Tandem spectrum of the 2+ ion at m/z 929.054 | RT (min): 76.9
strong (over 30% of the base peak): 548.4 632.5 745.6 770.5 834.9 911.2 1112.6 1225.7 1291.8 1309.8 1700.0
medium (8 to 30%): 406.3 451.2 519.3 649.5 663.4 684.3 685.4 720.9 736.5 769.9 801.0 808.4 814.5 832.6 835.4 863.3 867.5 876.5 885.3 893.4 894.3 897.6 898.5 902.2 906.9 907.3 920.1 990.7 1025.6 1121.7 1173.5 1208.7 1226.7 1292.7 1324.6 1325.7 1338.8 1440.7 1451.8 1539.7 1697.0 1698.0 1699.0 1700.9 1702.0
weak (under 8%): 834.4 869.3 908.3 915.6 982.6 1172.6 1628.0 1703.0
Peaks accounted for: [(451.2, "y1 +K[+304.2071]"), (548.4, "y2 +P"), (649.5, "y3 +T"), (736.5, "y4 +S"), (867.5, "y5 +M"), (1025.6, "y7 +TG"), (1112.6, "y8 +S"), (1225.7, "y9 +L"), (1338.8, "y10 +I"), (1451.8, "y11 +I"), (406.3, "b1 +[+304.2071]-T"), (519.3, "b2 +I"), (632.5, "b3 +I"), (745.6, "b4 +L"), (832.6, "b5 +S"), (990.7, "b7 +TG"), (1121.7, "b8 +M"), (1208.7, "b9 +S"), (1309.8, "b10 +T"), (814.5, "b5-18"), (915.6, "b6-18"), (1291.8, "b10-18"), (920.1, "precursor-18^2"), (1226.7, "y9 M+1"), (1292.7, "b10-18 M+1")]
Sequence: [+304.2071]-TIILSTGMSTPK[+304.2071]
Match probability: 99%
Other contenders: n/a
Molecular formula: C70[13C]14H147N15[15N]4O24S; Monoisotopic mass: 1856.0938 Da; Share of listed intensity explained: 48%; Bond coverage: 10 of 11; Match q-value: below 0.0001; Protein match: N-acetylneuraminate synthase (KY5_4998, A0A291QES1); Location: 159-170; Species: Streptomyces formicae; Observed mass: 1856.093 Da; Stretches of unproven order: T6-G7

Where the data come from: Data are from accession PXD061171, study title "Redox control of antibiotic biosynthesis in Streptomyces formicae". Sample source (organism): Streptomyces formicae. Recorded for this sample: material: whole-cell biomass; medium: SFM agar; time: 5 days growth. enzyme=trypsin. Run on Orbitrap Eclipse, fragmented with CID. Fragment masses are of low resolution, good to about 0.5 m/z.